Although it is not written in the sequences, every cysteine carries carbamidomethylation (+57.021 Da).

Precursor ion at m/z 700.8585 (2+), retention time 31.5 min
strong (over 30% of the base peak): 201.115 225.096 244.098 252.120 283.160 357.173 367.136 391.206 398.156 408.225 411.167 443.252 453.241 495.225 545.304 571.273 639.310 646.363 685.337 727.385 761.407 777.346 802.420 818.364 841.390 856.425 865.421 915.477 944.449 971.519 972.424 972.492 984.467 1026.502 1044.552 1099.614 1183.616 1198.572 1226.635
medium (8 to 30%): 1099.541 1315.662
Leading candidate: AERELQEQLER
Confidence: 0.99
Elemental formula: C57H97N19O22
Monoisotopic mass: 1399.7056 Da
Explained intensity: 31%
Observed mass: 1399.702 Da
Interpreted peaks:
545.304	y4
727.385	b6
802.420	y6
856.425	b7
915.477	y7
984.467	b8
1026.502	y8-H2O
1044.552	y8
1183.616	y9-NH3
1226.635	b10

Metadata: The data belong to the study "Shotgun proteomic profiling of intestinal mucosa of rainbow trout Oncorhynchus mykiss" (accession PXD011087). The material is from Oncorhynchus mykiss. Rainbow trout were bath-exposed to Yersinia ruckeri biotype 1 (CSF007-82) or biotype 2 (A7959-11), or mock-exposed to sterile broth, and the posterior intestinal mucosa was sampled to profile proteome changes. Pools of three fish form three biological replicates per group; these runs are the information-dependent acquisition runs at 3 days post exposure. The sample: material: posterior intestinal mucosa; treatment: Yersinia ruckeri biotype 2 (A7959-11) bath exposure; time: 3 days post exposure; extract: FASP tryptic digest. For digestion, trypsin was used. Recorded on TripleTOF 5600.